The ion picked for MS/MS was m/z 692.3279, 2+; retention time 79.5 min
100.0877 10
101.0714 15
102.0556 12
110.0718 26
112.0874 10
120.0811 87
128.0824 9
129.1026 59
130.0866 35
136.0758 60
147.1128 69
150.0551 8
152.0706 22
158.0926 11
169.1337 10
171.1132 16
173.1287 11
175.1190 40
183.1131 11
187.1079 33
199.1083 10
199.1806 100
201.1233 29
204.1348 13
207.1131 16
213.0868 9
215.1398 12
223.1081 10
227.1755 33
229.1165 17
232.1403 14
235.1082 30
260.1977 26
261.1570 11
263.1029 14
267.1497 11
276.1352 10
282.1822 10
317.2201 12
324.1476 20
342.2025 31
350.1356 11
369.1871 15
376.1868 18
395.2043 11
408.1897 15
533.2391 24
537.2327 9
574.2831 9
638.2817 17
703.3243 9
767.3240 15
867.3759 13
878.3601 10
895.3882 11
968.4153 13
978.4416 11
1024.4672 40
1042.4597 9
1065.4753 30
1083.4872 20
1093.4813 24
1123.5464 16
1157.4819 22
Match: LLDFQETEM(+15.99)NK (prob. 99%)
Formula: C59H94N14O22S; Theoretical neutral mass: 1382.6388 Da; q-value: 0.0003; Source protein: Protein F37C4.5 (CELE_ZK1055.6, H2KZM0); Residues: 150-160; Species: Caenorhabditis elegans; Observed mass: 1382.641 Da
Peak annotations: 147.1128 y1, 261.1570 y2, 408.1897 y3, 537.2327 y4, 638.2817 y5, 767.3240 y6, 895.3882 y7, 1042.4597 y8, 1157.4819 y9, 227.1755 b2, 342.2025 b3, 129.1026 y1-H2O, 130.0866 y1-NH3, 574.2831 y5-CH4SO, 703.3243 y6-CH4SO, 878.3601 y7-NH3, 1093.4813 y9-CH4SO, 199.1806 a2, 376.1868 LDF internal, 101.0714 Imm-Q, 102.0556 Imm-E, 120.0811 Imm-F

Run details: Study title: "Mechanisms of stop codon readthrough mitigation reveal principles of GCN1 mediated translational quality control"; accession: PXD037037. Species listed for the study: Caenorhabditis elegans and Homo sapiens. Cleavage enzyme: trypsin. Instrument = Q Exactive HF; fragmentation = HCD.